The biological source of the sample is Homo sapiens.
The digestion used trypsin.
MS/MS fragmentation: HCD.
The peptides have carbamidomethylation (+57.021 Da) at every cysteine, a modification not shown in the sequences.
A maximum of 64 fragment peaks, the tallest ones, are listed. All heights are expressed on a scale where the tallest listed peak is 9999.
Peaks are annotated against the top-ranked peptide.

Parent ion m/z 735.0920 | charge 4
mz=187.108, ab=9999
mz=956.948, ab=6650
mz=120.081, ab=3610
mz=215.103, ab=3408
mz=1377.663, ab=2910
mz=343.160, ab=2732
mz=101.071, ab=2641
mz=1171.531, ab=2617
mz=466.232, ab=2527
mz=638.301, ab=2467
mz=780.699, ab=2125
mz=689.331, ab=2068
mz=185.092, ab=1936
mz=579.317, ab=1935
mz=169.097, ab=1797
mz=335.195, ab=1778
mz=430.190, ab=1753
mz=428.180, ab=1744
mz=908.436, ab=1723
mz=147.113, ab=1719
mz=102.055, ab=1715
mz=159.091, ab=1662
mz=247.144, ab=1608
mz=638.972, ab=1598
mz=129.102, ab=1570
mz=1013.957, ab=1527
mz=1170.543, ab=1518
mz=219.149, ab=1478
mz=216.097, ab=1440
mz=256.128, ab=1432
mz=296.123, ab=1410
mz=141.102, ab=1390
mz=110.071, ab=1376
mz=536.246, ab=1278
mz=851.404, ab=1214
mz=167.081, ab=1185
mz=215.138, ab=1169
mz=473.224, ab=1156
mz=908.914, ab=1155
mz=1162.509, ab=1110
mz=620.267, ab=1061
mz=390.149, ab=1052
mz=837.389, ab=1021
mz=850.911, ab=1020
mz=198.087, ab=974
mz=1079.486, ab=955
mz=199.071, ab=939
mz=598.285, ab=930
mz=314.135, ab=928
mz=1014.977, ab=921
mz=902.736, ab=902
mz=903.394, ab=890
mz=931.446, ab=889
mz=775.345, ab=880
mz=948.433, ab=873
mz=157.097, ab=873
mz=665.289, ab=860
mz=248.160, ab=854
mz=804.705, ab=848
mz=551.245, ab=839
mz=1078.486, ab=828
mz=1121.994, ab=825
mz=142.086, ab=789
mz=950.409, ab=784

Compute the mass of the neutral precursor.
It comes to 2936.339 Da, via (m/z − 1.00728) × 4.

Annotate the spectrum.
101.071 (Q immonium); 102.055 (E immonium); 110.071 (H immonium); 129.102 (y1-H2O); 141.102 (internal-PA-CO); 147.113 (y1); 157.097 (internal-SP-CO); 167.081 (internal-SP-H2O); 169.097 (internal-PA); 185.092 (internal-SP); 187.108 (a2); 198.087 (internal-QS-H2O); 215.103 (b2); 216.097 (internal-QS); 248.160 (y2); 256.128 (internal-SPA); 296.123 (internal-PSE-H2O); 314.135 (internal-PSE); 335.195 (y3); 343.160 (b3); 428.180 (internal-PSEN); 430.190 (b4); 466.232 (y4); 536.246 (internal-PDVSH); 579.317 (y5); 598.285 (b6); 638.301 (y17^3); 689.331 (y12^2); 780.699 (y21^3); 850.911 (y15^2); 908.436 (y16^2); 948.433 (y17-NH3^2); 956.948 (y17^2); 1013.957 (y18^2); 1078.486 (y19^2); 1121.994 (y20^2); 1170.543 (y21^2); 1377.663 (y12)

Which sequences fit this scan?
DVQSPAPSENPDVSHPEEESNIIMSTK - very high

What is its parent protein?
Thiamine transporter 2 (SLC19A3, Q9BZV2), residues 469 to 495.

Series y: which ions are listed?
y1, y2, y3, y4, y5, y12, y15, y16, y17, y18, y19, y20 and y21.

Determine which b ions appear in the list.
b2, b3, b4 and b6.

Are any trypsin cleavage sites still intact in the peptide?
It has none.